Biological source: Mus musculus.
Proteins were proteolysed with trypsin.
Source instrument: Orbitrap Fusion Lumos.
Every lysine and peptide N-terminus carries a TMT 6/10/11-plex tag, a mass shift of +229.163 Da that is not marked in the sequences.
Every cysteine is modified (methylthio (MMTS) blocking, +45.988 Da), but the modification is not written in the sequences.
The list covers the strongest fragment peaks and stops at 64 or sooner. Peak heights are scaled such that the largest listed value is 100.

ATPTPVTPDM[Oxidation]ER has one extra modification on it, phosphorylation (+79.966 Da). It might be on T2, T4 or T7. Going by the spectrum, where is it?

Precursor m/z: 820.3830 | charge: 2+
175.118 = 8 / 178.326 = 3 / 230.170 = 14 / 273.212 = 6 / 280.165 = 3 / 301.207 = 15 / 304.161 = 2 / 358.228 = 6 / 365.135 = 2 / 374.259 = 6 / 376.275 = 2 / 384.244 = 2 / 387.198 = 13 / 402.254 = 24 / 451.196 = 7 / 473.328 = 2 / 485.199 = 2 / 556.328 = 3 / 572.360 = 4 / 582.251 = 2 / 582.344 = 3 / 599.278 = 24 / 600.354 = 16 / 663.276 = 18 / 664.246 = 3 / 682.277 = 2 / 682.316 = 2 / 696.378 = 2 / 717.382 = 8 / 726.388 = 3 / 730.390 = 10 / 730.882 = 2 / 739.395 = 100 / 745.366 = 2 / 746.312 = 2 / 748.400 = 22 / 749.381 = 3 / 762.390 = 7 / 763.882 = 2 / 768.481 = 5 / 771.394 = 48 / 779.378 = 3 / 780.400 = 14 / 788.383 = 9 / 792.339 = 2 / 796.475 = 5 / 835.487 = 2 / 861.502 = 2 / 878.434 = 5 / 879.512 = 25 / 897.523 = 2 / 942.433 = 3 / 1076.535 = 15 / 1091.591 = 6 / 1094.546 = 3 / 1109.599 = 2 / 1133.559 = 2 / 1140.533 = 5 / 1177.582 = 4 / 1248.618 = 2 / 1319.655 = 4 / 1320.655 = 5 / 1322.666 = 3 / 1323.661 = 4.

The ion evidence from b4 at 600.354 and b6 at 796.475 matches a modified T7 and not a modification on T4. There is a fit between b2 at 402.254, b4 at 600.354 and b6 at 796.475 and T7, and none between b2 at 402.254, b4 at 600.354 and b6 at 796.475 and T2. The position is T7, as in ATPTPVT[Phospho]PDM[Oxidation]ER.

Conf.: 99%
Peak assignments:
mz,ion
175.118,y1
304.161,y2
451.196,y3
663.276,y5
301.207,b1
402.254,b2
600.354,b4
796.475,b6
387.198,y3-CH4SO
599.278,y5-CH4SO
746.312,y6-H3PO4
942.433,y8-H3PO4
1140.533,y10-H3PO4
384.244,b2-H2O
582.344,b4-H2O
879.512,b7-H3PO4
1091.591,b9-H3PO4
273.212,a1
374.259,a2
572.360,a4
768.481,a6
771.394,precursor-H3PO4^2+
788.383,precursor-CH4SO^2+
230.170,whole tag